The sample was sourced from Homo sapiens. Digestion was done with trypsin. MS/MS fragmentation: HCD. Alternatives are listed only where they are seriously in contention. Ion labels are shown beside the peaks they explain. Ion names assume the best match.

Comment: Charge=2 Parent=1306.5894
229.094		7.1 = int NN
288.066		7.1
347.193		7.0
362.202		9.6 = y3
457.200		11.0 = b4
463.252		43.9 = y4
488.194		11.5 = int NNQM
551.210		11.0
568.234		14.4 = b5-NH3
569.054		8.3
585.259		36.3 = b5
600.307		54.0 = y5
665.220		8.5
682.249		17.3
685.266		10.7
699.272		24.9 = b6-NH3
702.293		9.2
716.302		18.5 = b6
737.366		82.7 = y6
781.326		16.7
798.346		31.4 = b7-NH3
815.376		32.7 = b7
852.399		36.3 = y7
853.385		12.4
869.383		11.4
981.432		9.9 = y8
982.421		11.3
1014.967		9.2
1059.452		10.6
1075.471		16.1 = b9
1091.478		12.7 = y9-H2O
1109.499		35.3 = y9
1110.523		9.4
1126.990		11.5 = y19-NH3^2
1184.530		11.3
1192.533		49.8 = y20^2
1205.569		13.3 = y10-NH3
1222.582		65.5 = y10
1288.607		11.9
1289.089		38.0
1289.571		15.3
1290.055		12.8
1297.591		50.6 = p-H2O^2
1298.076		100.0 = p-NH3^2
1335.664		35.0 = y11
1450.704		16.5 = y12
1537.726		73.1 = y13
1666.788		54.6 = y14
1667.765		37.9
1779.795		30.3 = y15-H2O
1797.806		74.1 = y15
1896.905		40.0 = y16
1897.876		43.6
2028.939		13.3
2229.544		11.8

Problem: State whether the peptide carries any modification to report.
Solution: No, there is none to report.

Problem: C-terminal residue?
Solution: Lysine, written K.

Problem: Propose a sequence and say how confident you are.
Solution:
* LDNNQMVMESDILQEDHHTSQK: firm, 99%

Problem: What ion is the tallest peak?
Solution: The peak at m/z 1298.076 comes from p-NH3^2, that is, the whole peptide after loss of ammonia.

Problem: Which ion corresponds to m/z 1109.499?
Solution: mz=1109.499; ion=y9; description=the last 9 residues (QEDHHTSQK), charge 1+

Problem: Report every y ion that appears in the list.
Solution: y3, y4, y5, y6, y7, y8, y9, y10, y11, y12, y13, y14, y15, y16 and y20.

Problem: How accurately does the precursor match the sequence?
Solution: 0.0 ppm, based on a calculated m/z of 1306.5894.